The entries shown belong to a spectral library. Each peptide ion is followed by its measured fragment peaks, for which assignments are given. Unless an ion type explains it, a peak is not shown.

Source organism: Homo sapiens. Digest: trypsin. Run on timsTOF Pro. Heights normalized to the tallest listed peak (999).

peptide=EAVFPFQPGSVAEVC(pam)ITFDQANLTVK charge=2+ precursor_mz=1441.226
246.184,108 [y2]
347.228,174 [y3]
373.188,258 [internal-PFQ]
447.222,249 [b4]
544.283,68 [b5]
574.355,124 [y5]
801.397,129 [b7-H2O]
802.378,77 [b7-NH3]
819.404,999 [b7]
888.477,117 [y8]
889.482,130 [y8 13C]
1035.531,61 [y9]
1060.511,102 [b10]
1136.591,73 [y10]
1218.108,529 [y22++]
1249.685,113 [y11]
1291.651,266 [y23++]
1292.154,517 [y23++ 13C]
1423.717,169 [y12]
Chance of being right: 99%

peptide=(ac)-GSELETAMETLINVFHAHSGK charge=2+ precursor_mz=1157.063
429.193,162 [b4]
499.261,335 [y5]
558.242,757 [b5]
636.323,175 [y6]
641.275,540 [b6-H2O]
659.288,383 [b6]
712.313,999 [b7-H2O]
730.325,323 [b7]
783.385,532 [y7]
783.406,176 [y14-H2O++]
861.362,537 [b8]
878.449,213 [y16++]
996.495,669 [y9]
1055.490,157 [b19++]
1073.440,273 [b10-H2O]
1107.536,212 [y20++]
1148.056,259 [precursor-H2O++]
1148.561,941 [precursor-NH3++]
1306.703,163 [y12-NH3]
1323.715,385 [y12]
1583.792,171 [y14]
Chance of being right: 99%